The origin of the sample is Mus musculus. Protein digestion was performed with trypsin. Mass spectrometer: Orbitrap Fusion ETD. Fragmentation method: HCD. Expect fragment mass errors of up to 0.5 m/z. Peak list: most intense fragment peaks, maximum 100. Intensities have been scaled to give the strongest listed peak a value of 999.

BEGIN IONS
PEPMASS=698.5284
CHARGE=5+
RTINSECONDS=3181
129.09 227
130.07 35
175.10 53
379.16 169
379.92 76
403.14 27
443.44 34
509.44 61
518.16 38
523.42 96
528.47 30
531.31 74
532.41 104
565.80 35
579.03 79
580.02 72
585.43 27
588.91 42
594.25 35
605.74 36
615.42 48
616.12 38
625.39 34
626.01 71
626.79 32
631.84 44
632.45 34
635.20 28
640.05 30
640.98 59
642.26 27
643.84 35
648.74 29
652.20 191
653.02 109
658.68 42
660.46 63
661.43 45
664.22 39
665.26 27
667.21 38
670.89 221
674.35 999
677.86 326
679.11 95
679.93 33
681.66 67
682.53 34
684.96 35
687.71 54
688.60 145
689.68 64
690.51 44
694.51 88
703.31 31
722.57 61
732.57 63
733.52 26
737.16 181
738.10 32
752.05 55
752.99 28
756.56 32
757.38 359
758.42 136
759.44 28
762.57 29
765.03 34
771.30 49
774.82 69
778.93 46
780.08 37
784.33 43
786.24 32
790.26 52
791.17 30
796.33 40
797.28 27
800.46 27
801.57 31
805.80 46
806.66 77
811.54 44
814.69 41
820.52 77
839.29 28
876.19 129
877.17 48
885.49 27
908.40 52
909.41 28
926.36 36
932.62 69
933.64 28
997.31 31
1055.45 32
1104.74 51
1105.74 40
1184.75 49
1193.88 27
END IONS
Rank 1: unknown